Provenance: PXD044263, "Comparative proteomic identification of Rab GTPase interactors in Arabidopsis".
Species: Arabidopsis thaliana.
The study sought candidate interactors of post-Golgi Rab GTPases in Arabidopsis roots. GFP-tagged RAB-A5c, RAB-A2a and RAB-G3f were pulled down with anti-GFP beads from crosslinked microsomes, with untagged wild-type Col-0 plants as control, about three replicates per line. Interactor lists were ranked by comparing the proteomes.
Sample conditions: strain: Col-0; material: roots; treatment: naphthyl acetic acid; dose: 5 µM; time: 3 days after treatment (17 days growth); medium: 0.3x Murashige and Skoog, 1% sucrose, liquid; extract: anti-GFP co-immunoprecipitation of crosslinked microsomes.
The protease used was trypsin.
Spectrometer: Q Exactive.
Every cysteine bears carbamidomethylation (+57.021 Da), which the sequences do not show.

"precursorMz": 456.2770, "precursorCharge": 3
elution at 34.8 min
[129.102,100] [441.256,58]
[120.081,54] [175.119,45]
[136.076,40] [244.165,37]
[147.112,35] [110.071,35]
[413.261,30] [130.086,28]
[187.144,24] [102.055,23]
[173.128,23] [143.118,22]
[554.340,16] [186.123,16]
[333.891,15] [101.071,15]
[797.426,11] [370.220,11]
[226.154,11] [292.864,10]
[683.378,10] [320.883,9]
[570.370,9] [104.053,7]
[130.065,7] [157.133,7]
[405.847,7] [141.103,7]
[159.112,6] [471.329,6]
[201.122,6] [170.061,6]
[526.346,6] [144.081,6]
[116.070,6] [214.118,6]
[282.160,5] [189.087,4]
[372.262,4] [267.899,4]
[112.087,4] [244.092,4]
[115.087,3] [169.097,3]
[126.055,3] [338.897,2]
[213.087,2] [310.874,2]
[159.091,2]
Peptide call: RVNALENVVKPK
Posterior probability: 99%
Molecular formula: C60H107N19O17 | Calculated monoisotopic mass: 1365.8092 Da | Precursor mass error: -0.0 ppm | From protein: V-type proton ATPase subunit D (VHA-D, Q9XGM1) | Protein's organism: Arabidopsis thaliana | Neutral mass: 1365.809 Da | Stretches of unproven order: R1-N3
Fragment matches:
- 147.112: y1
- 244.165: y2
- 372.262: y3
- 471.329: y4
- 370.220: b3
- 441.256: b4
- 554.340: b5
- 683.378: b6
- 797.426: b7
- 129.102: y1-18
- 130.086: y1-17
- 226.154: y2-18
- 120.081: b2-17^2
- 413.261: a4
- 526.346: a5
- 102.055: imm E
- 112.087: imm R-17